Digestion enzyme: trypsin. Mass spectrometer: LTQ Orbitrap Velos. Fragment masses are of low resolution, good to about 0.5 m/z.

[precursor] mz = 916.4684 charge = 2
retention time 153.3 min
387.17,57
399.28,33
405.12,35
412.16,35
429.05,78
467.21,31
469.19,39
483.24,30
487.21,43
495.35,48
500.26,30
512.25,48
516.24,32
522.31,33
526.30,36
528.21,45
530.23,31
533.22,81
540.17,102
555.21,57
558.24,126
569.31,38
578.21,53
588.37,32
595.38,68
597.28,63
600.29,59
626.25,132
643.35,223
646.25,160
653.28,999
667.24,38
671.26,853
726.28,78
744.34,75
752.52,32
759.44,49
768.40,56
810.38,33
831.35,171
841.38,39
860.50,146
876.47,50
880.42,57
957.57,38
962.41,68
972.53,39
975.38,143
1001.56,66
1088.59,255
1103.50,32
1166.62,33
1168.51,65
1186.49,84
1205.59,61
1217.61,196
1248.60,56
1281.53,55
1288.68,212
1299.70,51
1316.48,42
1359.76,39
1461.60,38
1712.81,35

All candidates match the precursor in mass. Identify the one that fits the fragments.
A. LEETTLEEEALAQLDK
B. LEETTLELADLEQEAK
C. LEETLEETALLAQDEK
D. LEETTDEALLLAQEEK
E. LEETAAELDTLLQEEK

The answer is LEETAAELDTLLQEEK, option E. Tally of matched b and y ions: 1 for A, 1 for B, 1 for C, 4 for D and 14 for E.

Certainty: 0.99
Marked peaks:
* 387.17 = y3-H2O+
* 405.12 = y3+
* 526.30 = b5-H2O+
* 533.22 = y4+
* 597.28 = b6-H2O+
* 646.25 = y5+
* 671.26 = y12-H2O++
* 726.28 = b7-H2O+
* 744.34 = b7+
* 759.44 = y6+
* 860.50 = y7+
* 957.57 = y8-H2O+
* 972.53 = b9+
* 975.38 = y8+
* 1088.59 = y9+
* 1168.51 = b11-H2O+
* 1186.49 = b11+
* 1217.61 = y10+
* 1288.68 = y11+
* 1299.70 = b12+
* 1359.76 = y12+